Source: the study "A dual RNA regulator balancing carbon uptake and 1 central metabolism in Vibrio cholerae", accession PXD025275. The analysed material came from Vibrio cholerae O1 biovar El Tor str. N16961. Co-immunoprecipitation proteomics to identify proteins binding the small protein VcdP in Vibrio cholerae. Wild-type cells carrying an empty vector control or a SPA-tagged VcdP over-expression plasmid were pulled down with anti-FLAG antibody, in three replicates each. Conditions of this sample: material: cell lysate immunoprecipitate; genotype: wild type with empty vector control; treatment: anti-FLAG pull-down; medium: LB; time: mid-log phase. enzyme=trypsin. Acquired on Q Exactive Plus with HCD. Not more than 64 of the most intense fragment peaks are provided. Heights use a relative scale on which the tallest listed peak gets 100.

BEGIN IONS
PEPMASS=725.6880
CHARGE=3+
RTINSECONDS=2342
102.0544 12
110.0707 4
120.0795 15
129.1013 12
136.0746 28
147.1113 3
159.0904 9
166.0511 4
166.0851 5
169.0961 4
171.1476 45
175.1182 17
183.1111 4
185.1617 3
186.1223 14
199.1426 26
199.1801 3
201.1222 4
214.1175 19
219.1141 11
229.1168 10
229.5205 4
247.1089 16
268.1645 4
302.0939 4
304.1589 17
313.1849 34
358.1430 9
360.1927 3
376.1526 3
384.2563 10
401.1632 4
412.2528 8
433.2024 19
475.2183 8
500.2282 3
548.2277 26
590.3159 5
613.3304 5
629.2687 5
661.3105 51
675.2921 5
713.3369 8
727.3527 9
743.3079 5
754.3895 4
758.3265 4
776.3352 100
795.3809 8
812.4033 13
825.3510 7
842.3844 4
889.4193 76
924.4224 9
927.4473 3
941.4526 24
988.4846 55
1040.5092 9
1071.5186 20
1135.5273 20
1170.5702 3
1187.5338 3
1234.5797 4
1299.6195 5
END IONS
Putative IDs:
#1 VVNVGDEVEVM[Oxidation]VLDIDEER | 99%
Mods: oxidation on M11
Formula: C91H151N23O36S
Mass error: +0.4 ppm
Explained intensity: 81%
Bonds covered: 15 of 18
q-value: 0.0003
Protein's organism: Vibrio cholerae
Residues whose order the peaks leave open: G5-E7
Peak labels:
776.3352: y6
889.4193: y7
988.4846: y8
661.3105: y5
171.1476: a2
313.1849: b3
548.2277: y4
199.1426: b2
941.4526: b9
1071.5186: y9-CH4SO
1135.5273: y9
214.1175: int(VN)
433.2024: y3
304.1589: y2
175.1182: y1
247.1089: int(VM[Oxidation])
186.1223: int(VN-CO)
812.4033: b8
102.0544: immonium E
219.1141: int(VM[Oxidation]-CO)
384.2563: a4
229.1168: int(EV)
1040.5092: b10
358.1430: int(EVM[Oxidation]-H2O)
924.4224: b9-NH3
713.3369: b7
412.2528: b4
475.2183: int(VEVM[Oxidation])
795.3809: b8-NH3
401.1632: int(VGDE)
201.1222: int(EV-CO)
302.0939: int(GDE)
758.3265: y6-H2O
1234.5797: y10
376.1526: int(EVM[Oxidation])
360.1927: int(M[Oxidation]VL)